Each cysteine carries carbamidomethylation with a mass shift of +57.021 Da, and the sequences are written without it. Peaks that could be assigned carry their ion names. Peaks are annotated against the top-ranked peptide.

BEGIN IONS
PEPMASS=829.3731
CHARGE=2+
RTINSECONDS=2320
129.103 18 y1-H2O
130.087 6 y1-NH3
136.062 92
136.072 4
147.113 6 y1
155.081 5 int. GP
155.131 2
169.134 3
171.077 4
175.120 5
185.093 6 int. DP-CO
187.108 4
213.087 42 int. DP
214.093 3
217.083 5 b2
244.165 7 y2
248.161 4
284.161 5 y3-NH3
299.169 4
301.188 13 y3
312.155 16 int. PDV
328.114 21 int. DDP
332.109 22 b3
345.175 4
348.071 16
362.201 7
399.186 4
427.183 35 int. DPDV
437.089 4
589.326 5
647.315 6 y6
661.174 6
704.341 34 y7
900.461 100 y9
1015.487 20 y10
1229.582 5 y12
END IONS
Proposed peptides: {"TDDPDVDPVGSCVGPK": 0.99}
Calculated mass: 1656.7301 Da | Mass error: +0.9 ppm | Bonds covered: 10 of 15 | Source protein: Transcription termination/antitermination protein NusA (nusA, P32727) | Protein positions: 239-254 | Precursor neutral mass: 1656.732 Da

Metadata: Source organism: Bacillus subtilis. The sample: extract: phosphopeptide enrichment. Protease for the digest: trypsin. The instrument used was TripleTOF 5600.